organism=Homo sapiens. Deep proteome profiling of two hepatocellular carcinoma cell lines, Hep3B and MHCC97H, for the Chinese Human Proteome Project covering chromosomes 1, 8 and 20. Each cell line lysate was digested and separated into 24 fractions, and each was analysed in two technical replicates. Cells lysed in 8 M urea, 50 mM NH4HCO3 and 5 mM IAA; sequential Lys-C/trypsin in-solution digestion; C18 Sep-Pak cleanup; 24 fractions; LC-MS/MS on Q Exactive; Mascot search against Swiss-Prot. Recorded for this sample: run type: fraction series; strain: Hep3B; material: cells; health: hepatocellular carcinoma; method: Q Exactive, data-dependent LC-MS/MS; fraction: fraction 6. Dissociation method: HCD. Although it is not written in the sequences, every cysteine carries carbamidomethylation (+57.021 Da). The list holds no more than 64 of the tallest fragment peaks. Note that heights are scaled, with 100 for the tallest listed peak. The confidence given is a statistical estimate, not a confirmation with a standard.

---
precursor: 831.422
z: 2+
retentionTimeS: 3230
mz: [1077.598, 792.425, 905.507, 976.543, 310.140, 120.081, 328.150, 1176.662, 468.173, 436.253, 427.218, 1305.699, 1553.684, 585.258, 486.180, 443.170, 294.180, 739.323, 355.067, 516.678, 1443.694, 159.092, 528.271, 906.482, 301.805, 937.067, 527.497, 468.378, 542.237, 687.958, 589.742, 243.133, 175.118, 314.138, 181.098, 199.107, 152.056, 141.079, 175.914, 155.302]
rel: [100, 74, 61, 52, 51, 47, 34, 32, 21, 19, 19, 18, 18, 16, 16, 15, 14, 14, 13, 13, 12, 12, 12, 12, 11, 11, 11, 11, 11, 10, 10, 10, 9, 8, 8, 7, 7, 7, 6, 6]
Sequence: [Carbamyl]-DPTEVTAIGAVEAAFK
ID confidence: 0.99
Other candidates: none close
Molecular formula: C73H116N18O26
Intensity explained: 72%
Protein: Pyruvate kinase PKLR (PKLR, P30613)
Residues: 450-465
Taxon: Homo sapiens
Observed mass: 1660.829 Da
Ion assignments:
120.081 → imm. F
181.098 → internal PT-H2O
199.107 → internal PT
294.180 → y_2
310.140 → internal PTE-H2O
328.150 → internal PTE
427.218 → internal PTEV
436.253 → y_4
468.173 → b_4-H2O
486.180 → b_4
585.258 → b_5
739.323 → b_7-H2O
792.425 → y_8
905.507 → y_9
976.543 → y_10
1077.598 → y_11
1176.662 → y_12
1305.699 → y_13